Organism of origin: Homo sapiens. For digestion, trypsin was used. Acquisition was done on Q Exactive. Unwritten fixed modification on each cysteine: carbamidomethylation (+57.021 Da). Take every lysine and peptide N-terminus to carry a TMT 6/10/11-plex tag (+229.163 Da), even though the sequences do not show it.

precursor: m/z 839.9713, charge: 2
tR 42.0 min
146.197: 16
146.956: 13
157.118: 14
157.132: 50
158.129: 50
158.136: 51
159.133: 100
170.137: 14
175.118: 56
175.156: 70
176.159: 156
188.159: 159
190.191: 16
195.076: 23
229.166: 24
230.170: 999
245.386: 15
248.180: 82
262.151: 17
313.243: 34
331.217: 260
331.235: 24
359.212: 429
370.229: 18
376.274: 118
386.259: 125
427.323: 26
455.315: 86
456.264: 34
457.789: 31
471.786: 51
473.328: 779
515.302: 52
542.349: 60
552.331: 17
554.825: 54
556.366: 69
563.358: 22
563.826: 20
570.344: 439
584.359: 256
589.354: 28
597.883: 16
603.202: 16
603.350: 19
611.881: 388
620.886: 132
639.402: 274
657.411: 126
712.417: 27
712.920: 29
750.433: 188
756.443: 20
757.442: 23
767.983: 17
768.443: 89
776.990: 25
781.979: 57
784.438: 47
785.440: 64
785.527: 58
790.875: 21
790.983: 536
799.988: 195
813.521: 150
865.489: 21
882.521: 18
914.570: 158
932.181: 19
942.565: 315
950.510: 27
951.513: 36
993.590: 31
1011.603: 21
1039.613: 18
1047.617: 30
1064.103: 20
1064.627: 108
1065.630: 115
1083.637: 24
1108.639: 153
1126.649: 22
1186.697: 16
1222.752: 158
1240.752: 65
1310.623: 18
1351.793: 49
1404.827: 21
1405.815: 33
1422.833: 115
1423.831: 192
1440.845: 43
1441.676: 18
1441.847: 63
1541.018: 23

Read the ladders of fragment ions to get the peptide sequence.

Taking the precursor at m/z 839.9713 with its charge of 2+, we get a neutral mass of 1677.928 Da.

Take a proton (1.007) as the start and read the b series from the N-terminus:
b1 359.212: +358.205 = E with the terminal +229.16
b2 456.264: +97.052 = P
b3 813.521: +357.257 = K(+229.16)
b4 942.565: +129.044 = E
b5 1039.613: +97.048 = P
Going from the last b ion to the whole peptide (MH+ minus water): 621.31 = a gap that this step does not resolve

So far the sequence reads EPKEP{621.31}, with masses in place of the unread parts.

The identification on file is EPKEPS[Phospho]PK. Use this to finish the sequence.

S[Phospho]PK[TMT6plex] weighs 621.309, for the gap of 621.31.
Its calculated mass is 1677.931 Da, and the precursor gives 1677.928.

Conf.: 99%
Peak identities: whole tag at 230.170, y2 at 473.328, prec-H3PO4(2+) at 790.983, b1 at 359.212, y7-H3PO4(2+) at 611.881, b4 at 942.565, y4-H3PO4 at 639.402, a1 at 331.217, internal PKE at 584.359, a4 at 914.570, y7-H3PO4 at 1222.752, b6-H3PO4 at 1108.639, b3 at 813.521, y1 at 376.274, y5-H3PO4 at 768.443, y2-H2O at 455.315, y3-H3PO4 at 542.349, a3 at 785.527, b6-H3PO4(2+) at 554.825, b4(2+) at 471.786, b2 at 456.264, y6-H3PO4(2+) at 563.358, b7-H3PO4(2+) at 603.350, b5 at 1039.613